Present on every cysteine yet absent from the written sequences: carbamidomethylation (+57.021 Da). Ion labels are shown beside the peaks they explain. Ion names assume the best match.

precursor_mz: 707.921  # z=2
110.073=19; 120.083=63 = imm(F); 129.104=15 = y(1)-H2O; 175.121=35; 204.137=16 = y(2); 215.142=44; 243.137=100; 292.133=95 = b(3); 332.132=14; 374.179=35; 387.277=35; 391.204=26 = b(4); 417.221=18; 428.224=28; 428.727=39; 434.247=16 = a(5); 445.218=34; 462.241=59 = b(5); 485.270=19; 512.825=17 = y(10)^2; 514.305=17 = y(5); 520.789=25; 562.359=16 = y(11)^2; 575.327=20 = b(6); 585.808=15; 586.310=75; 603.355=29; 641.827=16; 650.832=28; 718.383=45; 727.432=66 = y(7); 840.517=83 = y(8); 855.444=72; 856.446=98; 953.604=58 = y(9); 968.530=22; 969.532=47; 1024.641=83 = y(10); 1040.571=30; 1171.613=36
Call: SGFVAIIGRPNVGK
Conf.: firm
Modifications: none; Formula: C64H107N19O17; Share of listed intensity explained: 41%; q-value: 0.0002; Neutral mass: 1413.827 Da; Residues the ladder does not order: S1-F3, G8-R9, P10-V12, G13-K14
Likely also present: IEMALHDTDVLR, 2+, precursor 706.87. Ions: y(1) 175.121, b(2) 243.137, b(3) 374.179, y(3) 387.277, b(4) 445.218, y(5) 603.355, y(6) 718.383, y(7) 855.444, y(8) 968.530

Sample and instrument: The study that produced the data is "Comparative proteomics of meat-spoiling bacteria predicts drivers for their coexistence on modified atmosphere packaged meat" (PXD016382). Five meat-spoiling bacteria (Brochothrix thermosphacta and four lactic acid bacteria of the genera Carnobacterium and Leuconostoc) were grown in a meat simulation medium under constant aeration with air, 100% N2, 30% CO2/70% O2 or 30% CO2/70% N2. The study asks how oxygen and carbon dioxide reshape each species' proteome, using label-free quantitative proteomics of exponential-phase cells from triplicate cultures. The sample: material: bacterial cells; medium: meat simulation medium; time: exponential growth phase. The peptides result from digestion with trypsin. Acquisition details: instrument Q Exactive HF-X, fragmentation HCD.